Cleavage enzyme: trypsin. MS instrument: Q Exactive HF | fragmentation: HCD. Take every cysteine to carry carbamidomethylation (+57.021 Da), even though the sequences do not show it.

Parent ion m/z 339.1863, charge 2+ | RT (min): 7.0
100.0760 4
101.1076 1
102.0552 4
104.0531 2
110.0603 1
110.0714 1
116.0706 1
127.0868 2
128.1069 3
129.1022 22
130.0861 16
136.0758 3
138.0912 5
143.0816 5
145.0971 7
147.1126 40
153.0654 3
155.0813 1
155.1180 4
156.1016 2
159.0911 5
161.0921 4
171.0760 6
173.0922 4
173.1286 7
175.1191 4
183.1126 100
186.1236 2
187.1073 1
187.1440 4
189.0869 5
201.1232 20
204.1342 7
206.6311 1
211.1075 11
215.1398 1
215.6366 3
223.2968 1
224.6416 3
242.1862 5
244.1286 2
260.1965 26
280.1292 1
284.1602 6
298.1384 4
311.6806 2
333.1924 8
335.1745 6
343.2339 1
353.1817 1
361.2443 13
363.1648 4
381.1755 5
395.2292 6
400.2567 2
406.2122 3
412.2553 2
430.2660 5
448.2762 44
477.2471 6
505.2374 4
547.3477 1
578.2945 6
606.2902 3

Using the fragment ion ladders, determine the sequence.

The precursor sits at m/z 339.1863 with charge 2+, so the neutral mass is 676.358 Da.

In the y series, reading runs from the C-terminus and begins at water plus a proton (19.018):
y1 147.1126: +128.0948 = K
y2 204.1342: +57.0216 = G
y3 335.1745: +131.0403 = M
y4 406.2122: +71.0377 = A
y5 477.2471: +71.0349 = A
y6 578.2945: +101.0474 = T
Gap between the last y ion and the whole peptide (MH+): 99.07 = V

The sequence assigned to this spectrum is VTAAMGK, and its computed mass is 676.358 Da.

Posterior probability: 99%
Interpreted peaks: 183.1126: b2-H2O; 147.1126: y1; 129.1022: y1-H2O; 201.1232: b2; 130.0861: y1-NH3; 173.1286: a2; 204.1342: y2; 145.0971: internal-TA-CO; 578.2945: y6; 335.1745: y3; 477.2471: y5; 143.0816: internal-AA; 173.0922: internal-TA; 406.2122: y4; 244.1286: internal-TAA; 104.0531: M immonium; 186.1236: y2-H2O; 101.1076: K immonium; 187.1073: y2-NH3; 155.0813: internal-TA-H2O